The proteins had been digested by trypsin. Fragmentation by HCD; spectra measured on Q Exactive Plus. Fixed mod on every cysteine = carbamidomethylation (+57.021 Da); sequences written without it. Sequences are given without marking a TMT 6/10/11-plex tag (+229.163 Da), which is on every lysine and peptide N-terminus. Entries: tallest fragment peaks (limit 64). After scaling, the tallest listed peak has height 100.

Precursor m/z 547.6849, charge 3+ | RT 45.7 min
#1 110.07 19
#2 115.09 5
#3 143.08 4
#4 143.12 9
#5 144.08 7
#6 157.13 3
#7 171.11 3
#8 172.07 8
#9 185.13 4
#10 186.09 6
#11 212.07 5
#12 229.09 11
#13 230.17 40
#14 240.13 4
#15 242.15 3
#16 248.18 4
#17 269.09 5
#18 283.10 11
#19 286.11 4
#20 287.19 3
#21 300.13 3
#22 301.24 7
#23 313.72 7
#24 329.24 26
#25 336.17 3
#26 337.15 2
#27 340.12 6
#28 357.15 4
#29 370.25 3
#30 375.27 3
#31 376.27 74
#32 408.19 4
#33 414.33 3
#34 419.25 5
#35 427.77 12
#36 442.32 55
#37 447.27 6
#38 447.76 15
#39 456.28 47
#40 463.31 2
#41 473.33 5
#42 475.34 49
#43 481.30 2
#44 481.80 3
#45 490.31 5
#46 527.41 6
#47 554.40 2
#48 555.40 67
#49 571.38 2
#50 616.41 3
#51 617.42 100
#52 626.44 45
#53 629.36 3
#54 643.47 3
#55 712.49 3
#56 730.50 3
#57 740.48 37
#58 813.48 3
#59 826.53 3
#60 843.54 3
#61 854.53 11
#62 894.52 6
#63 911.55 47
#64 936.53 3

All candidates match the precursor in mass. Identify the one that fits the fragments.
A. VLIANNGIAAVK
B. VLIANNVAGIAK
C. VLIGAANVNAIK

Best fit: A

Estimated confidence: secure
What each peak is: int AA-CO at 115.09 | int AA at 143.08 | int GI-CO at 143.12 | int NG-CO at 144.08 | int IA-CO at 157.13 | int GI at 171.11 | int NG at 172.07 | int IA at 185.13 | int AN at 186.09 | int NN at 229.09 | tag ion at 230.17 | int GIA at 242.15 | int NNG at 286.11 | int ANN at 300.13 | a1 at 301.24 | b1 at 329.24 | int ANNG at 357.15 | y1 at 376.27 | a2 at 414.33 | b2 at 442.32 | y2 at 475.34 | a3 at 527.41 | b3 at 555.40 | y4 at 617.42 | b4 at 626.44 | a5 at 712.49 | y5 at 730.50 | b5 at 740.48 | a6 at 826.53 | b6 at 854.53 | b7-NH3 at 894.52 | b7 at 911.55